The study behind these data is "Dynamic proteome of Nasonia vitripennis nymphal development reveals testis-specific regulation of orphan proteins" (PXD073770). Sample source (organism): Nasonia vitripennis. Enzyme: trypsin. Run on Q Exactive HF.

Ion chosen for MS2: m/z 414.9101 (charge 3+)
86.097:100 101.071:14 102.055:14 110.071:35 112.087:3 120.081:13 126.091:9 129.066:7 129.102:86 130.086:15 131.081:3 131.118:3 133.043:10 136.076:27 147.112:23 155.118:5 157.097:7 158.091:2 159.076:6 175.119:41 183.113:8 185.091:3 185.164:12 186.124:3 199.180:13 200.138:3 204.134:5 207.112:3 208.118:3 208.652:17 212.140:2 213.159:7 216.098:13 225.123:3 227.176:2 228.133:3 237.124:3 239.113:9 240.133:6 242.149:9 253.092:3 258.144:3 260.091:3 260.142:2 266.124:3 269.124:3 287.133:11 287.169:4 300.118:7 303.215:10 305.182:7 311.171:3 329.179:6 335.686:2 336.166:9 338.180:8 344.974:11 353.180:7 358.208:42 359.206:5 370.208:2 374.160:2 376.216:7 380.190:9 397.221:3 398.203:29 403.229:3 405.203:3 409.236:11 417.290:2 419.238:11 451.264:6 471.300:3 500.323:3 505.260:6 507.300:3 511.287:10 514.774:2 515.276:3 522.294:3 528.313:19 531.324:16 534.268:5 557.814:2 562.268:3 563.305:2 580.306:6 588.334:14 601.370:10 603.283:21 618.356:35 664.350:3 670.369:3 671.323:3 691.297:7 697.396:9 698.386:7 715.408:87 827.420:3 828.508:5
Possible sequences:
1. KASQLPSDLKR (0.99)
Modified residues: none | Chemical formula: C53H95N17O17 | Theoretical neutral mass: 1241.7092 Da | Precursor mass error: -0.6 ppm | Explained intensity: 51% | Bond coverage: 10 of 10 | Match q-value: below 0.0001 | From protein: Laminin subunit alpha (A0A7M7Q8R6) | Location: 2898-2908
Interpreted peaks: 86.097 immonium L/I, 715.408 y6, 358.208 y6(2+), 175.119 y1, 618.356 y5, 398.203 b4-17, 528.313 b5, 208.652 y3(2+), 531.324 y4, 101.071 immonium Q, 216.098 internal SQ, 287.133 internal ASQ, 409.236 parent-17(3+), 511.287 b5-17, 303.215 y2, 697.396 y6-18, 242.149 internal QL, 183.113 b2-17, 698.386 y6-17, 300.118 internal PSD, 157.097 internal PS-28, 329.179 internal SQL, 159.076 internal AS, 287.169 b3, 200.138 b2, 397.221 b4-18, 522.294 y9(2+), 827.420 b8, 131.081 internal AS-28, 208.118 b4(2+), 269.124 internal ASQ-18, 185.091 internal PS, 311.171 internal SQL-18, 112.087 immonium R-17, 557.814 y10(2+), 158.091 y1-17